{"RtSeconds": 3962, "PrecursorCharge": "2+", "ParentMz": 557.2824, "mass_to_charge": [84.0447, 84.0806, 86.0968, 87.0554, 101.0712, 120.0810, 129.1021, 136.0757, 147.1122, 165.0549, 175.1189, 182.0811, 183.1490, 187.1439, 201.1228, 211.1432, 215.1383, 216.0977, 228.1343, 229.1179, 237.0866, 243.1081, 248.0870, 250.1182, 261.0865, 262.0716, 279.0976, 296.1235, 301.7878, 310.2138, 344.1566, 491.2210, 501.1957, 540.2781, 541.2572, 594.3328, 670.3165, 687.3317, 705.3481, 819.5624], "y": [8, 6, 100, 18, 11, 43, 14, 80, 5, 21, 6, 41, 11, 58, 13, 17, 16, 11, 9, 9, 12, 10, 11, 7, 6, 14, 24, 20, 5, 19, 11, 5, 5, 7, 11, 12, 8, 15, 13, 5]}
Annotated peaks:
182.08 y1 +Y
296.12 y2 +N
215.14 b2 +TL
705.35 b6
279.10 y2-NH3
540.28 b5-H2O
541.26 b5-NH3
187.14 a2
216.10 internal-TN
228.13 internal-LN
243.11 internal-NQ
344.16 internal-TNQ
491.22 internal-TNQF
84.04 imm. Q-NH3
86.10 imm. L/I
87.06 imm. N
101.07 imm. Q
120.08 imm. F
136.08 imm. Y
Leading candidate: TLTNQFLNY - confident, 98%
Mods: none
Intensity explained: 69%
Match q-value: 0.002
Protein: Uncharacterized protein (SMACR_01511, A0A8S8ZJU7)
Organism: Sordaria macrospora
Observed mass: 1112.550 Da
Specificity: one end was not made by the enzyme

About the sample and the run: The sample comes from Sordaria macrospora. The sample: strain: R19027 (wild type); genotype: wild type; genome: PRJNA391581; material: mycelium; time: 7 days; medium: BMM liquid medium; method: trypsin digestion, pH 8. Protease: trypsin.